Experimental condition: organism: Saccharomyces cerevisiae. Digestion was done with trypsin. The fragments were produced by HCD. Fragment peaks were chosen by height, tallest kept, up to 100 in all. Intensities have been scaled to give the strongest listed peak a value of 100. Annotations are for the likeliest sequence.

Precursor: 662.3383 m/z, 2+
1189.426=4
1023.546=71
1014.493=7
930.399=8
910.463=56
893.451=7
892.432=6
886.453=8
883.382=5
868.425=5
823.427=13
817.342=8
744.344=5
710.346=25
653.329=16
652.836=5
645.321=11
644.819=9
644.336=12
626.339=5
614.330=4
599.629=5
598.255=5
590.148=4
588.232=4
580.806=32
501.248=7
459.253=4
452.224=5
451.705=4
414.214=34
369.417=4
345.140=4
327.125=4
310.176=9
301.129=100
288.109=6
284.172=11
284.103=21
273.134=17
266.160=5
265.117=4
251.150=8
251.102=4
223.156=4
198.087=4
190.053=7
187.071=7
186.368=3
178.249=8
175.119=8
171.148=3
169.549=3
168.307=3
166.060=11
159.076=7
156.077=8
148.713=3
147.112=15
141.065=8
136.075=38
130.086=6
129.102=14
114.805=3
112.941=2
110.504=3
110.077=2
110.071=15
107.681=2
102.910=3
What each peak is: 301.129 = b2; 1023.546 = y9; 910.463 = y8; 136.075 = imm(Y); 414.214 = b3; 580.806 = y10 2+; 710.346 = y6; 273.134 = a2; 653.329 = y5; 110.071 = imm(H); 147.112 = y1; 129.102 = y1-H2O; 823.427 = y7; 310.176 = y2; 251.150 = internal HL; 501.248 = b4; 1014.493 = b9; 130.086 = y1-NH3; 868.425 = b8-H2O; 614.330 = b5; 223.156 = internal HL-CO
Match: YHLSLGSQQYK (confidence 0.99)
Mods: none
Calculated monoisotopic mass: 1322.6619 Da
Mass error: +0.1 ppm
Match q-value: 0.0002
Stretches of unproven order: S7-Q9